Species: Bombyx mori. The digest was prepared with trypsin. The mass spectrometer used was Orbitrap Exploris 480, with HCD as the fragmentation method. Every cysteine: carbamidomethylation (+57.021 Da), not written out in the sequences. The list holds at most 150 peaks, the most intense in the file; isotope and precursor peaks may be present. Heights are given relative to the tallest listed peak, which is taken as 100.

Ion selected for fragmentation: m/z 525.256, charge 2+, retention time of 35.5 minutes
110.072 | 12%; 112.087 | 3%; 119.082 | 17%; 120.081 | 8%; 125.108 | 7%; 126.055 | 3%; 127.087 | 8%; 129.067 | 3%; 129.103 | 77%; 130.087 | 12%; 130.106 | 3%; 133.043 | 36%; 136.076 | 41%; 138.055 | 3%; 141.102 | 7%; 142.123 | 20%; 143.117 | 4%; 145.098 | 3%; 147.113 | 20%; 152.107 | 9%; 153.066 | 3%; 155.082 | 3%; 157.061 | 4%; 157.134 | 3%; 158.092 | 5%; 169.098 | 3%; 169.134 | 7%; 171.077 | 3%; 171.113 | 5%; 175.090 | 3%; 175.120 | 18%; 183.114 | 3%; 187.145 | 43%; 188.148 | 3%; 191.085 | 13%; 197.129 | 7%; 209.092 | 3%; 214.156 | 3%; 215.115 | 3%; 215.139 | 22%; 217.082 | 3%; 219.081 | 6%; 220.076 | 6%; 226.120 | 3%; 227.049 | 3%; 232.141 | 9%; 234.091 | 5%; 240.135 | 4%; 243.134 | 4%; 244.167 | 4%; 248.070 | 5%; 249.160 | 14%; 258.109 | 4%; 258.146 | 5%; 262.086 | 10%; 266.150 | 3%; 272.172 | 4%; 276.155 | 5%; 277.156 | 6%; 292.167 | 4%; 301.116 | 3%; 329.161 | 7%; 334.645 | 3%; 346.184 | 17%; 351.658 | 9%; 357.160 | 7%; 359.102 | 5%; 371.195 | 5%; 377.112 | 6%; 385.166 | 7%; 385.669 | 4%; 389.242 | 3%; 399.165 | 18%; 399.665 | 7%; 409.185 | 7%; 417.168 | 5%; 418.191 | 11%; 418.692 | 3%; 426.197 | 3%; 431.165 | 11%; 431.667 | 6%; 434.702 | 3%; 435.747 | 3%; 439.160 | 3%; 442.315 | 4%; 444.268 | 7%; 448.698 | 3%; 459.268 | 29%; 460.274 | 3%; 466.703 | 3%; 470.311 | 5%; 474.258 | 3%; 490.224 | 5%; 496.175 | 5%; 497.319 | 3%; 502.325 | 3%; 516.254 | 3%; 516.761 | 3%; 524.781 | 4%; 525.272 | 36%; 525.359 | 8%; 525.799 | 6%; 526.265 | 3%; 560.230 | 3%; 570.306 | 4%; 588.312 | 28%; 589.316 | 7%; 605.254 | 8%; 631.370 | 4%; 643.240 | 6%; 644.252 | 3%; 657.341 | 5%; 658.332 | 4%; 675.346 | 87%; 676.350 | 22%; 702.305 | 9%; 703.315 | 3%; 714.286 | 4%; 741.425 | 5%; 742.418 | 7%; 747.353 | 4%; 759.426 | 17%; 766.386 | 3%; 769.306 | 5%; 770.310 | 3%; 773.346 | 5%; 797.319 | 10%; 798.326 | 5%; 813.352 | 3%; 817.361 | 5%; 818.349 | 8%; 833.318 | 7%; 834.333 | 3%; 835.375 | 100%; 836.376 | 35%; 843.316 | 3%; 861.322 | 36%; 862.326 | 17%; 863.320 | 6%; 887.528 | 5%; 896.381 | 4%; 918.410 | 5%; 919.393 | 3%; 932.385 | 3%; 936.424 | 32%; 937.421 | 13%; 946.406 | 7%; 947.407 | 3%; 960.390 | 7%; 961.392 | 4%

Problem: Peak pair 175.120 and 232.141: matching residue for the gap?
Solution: The step is 57.021; glycine (G) has residue mass 57.021 and matches it.

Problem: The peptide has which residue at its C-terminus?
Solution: The residue is arginine (R).

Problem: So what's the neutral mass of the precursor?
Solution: 1048.497 Da; that is (m/z − 1.00728) times 2.

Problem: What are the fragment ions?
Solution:
112.087 → imm(R-17)
133.043 → imm(C(cam))
158.092 → y1-17
175.120 → y1
187.145 → a2
188.148 → a2 13C
197.129 → b2-18
215.115 → y2-17
215.139 → b2
217.082 → int(SE)
220.076 → int(CS-28)
232.141 → y2
234.091 → int(TC-28)
243.134 → int(EL)
248.070 → int(CS)
262.086 → int(TC)
329.161 → y3-17
346.184 → y3
357.160 → b3-18
359.102 → int(CSE-18)
377.112 → int(CSE)
409.185 → y7-18^2+
418.191 → y7^2+
418.692 → y7^2+ 13C
459.268 → y4
460.274 → y4 13C
516.254 → precursor-18^2+
516.761 → precursor-18^2+ 13C
570.306 → y5-18
588.312 → y5
589.316 → y5 13C
675.346 → y6
676.350 → y6 13C
817.361 → y7-18
818.349 → y7-17
835.375 → y7
836.376 → y7 13C
918.410 → y8-18
919.393 → y8-17
936.424 → y8
937.421 → y8 13C

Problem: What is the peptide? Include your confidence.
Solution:
- LTCSELNGR (prob. 99%)

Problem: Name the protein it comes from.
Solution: Cadherin domain-containing protein (A0A8R2R963), residues 736 to 744 (not unique: other genes encoding it, 1).